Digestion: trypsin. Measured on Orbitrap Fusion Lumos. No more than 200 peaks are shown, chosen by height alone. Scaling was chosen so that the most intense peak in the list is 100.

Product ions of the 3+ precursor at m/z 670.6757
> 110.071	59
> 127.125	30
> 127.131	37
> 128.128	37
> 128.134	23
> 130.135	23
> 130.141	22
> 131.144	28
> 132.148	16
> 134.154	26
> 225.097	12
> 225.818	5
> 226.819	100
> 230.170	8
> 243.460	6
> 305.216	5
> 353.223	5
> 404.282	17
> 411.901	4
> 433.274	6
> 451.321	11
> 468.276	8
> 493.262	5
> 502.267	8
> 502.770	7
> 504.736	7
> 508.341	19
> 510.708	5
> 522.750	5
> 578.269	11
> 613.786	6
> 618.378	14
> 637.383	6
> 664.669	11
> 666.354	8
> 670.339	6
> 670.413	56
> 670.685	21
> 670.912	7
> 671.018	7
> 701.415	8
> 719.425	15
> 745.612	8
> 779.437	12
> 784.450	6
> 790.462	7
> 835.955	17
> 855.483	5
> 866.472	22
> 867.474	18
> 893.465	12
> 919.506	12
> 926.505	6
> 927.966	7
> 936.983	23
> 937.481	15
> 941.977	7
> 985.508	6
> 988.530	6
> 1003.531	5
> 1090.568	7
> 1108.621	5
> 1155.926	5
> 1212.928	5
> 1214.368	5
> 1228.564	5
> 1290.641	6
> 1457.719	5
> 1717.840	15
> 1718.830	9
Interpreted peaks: 110.071: H immonium | 127.125: reporter ion | 127.131: reporter ion | 128.128: reporter ion | 128.134: reporter ion | 130.135: reporter ion | 130.141: reporter ion | 131.144: reporter ion | 132.148: reporter ion | 134.154: reporter ion | 225.097: b2 | 305.216: whole tag | 451.321: y1 | 493.262: y6-NH3++ | 504.736: b8++ | 508.341: y2 | 578.269: b9++ | 613.786: b10++ | 637.383: y3 | 664.669: p-H2O+++ | 784.450: y4 | 835.955: y11++ | 855.483: y5 | 893.465: y12++ | 927.966: y13-H2O++ | 936.983: y13++ | 937.481: y13++ isotope
Call: HSDWQRPTFAFEGK[TMTpro] [0.99]
Modified residues: a TMTpro tag on K14
Chemical formula: C86[13C]7H133N23[15N]2O25
Intensity explained: 49%
Cleavages seen: 9 of 13
Stretches of unproven order: W4-T8